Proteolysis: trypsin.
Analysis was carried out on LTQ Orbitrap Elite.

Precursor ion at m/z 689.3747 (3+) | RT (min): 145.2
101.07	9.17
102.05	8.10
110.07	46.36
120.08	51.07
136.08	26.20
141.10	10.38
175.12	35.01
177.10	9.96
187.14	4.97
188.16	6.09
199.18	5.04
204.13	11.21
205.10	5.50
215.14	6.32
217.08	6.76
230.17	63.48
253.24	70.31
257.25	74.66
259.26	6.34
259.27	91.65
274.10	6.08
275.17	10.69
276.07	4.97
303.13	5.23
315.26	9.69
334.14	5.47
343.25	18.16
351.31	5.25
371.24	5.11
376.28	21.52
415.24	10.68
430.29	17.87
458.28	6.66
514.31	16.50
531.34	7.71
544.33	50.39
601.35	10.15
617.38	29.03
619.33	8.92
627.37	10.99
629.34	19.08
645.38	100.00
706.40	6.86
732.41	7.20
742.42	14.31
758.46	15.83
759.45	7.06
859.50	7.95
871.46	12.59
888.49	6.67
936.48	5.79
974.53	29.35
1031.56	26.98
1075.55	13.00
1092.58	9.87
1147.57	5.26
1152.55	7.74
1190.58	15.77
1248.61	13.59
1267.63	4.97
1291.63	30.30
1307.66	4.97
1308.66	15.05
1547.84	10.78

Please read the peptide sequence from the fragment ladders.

Precursor record: m/z 689.3747 | charge 3+ | neutral mass 2065.102 Da.

y ladder, read from the C-terminal end, beginning with water plus a proton (19.018):
y1 175.12: +156.10 = R
y? 531.34: +356.22 = a stretch of undetermined residues
y? 759.45: +228.11 = possibly D + L/I, or E + V, or M + P (order not shown)
y? 888.49: +129.04 = E
y? 1092.58: +204.09 = possibly F + G (order not shown)
y? 1308.66: +216.08 = possibly D + T, or E + S (order not shown)
How far from the last y ion to MH+? 757.45 = a stretch of undetermined residues

The b series goes from the N-terminus, and its starting value is a proton (1.007):
b1 343.25: +342.24 = L/I with the terminal +229.16
b2 430.29: +87.04 = S
b3 544.33: +114.04 = N
b4 645.38: +101.05 = T
b5 758.46: +113.08 = L/I
b6 859.50: +101.04 = T
b7 974.53: +115.03 = D
b8 1031.56: +57.03 = G
b10 1307.66: +276.10 = possibly E + F (order not shown)

Between the cleavages of b 1031.56 and y 888.49, by the precursor mass: 147.07 = F

Putting the steps together: (+229.16)-LSNTLTDGFE<gap 228.11><gap 356.22>R. This is not a full sequence. L is written for L/I.

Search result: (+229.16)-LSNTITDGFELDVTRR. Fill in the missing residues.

- LD: calculated 228.111, observed 228.11
- VTR: calculated 356.217, observed 356.22
The whole peptide comes to 2065.101 Da, against 2065.102 measured.

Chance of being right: 99%
Peak labels: {"102.05": "imm(E)", "120.08": "imm(F)", "175.12": "y1", "177.10": "internal GF-28", "187.14": "internal TI-28", "205.10": "internal GF", "215.14": "internal TI", "217.08": "internal TD", "230.17": "cleaved tag", "274.10": "internal TDG", "303.13": "internal SNT", "315.26": "a1", "334.14": "internal GFE", "343.25": "b1", "415.24": "y3-17", "430.29": "b2", "514.31": "y4-17", "531.34": "y4", "544.33": "b3", "617.38": "a4", "627.37": "b4-18", "629.34": "y5-17", "645.38": "b4", "742.42": "y6-17", "758.46": "b5", "759.45": "y6", "859.50": "b6", "871.46": "y7-17", "888.49": "y7", "974.53": "b7", "1031.56": "b8", "1075.55": "y9-17", "1092.58": "y9", "1190.58": "y10-17", "1291.63": "y11-17", "1307.66": "b10", "1308.66": "y11"}